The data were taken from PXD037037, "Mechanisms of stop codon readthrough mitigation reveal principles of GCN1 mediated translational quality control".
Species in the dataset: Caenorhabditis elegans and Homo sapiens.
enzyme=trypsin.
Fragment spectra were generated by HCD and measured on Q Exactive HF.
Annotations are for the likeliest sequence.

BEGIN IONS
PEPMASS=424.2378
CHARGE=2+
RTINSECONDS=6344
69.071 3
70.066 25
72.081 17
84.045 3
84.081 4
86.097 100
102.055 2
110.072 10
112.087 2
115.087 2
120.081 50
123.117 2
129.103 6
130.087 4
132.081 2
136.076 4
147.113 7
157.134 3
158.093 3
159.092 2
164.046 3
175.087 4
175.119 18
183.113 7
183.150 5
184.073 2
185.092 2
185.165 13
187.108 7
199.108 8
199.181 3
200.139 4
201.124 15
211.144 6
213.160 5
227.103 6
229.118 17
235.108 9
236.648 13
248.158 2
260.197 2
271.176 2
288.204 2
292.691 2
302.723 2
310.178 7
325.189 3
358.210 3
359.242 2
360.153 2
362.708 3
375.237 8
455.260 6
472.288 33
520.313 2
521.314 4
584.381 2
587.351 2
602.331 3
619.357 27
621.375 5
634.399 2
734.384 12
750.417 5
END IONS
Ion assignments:
y1 +R	175.119
y2 +L	288.204
y3 +S	375.237
y4 +P	472.288
y4^2+	236.648
y5 +F	619.357
y5^2+	310.178
y6 +D	734.384
b2 +ID	229.118
y1-NH3	158.093
y2-NH3	271.176
y3-NH3	358.210
y4-NH3	455.260
y5-NH3	602.331
a2	201.124
internal PS	185.092
internal DFP	360.153
imm P	70.066
imm L/I	86.097
imm R-NH3	112.087
imm F	120.081
Proposed peptide: IDFPSLR 99%
Elemental formula: C39H62N10O11
Error: +1.3 ppm
Share of listed intensity explained: 64%
Bonds covered: 6 of 6
Protein match: Wings apart-like protein homolog 1 (wapl-1, H2L0H5)
Protein positions: 316-322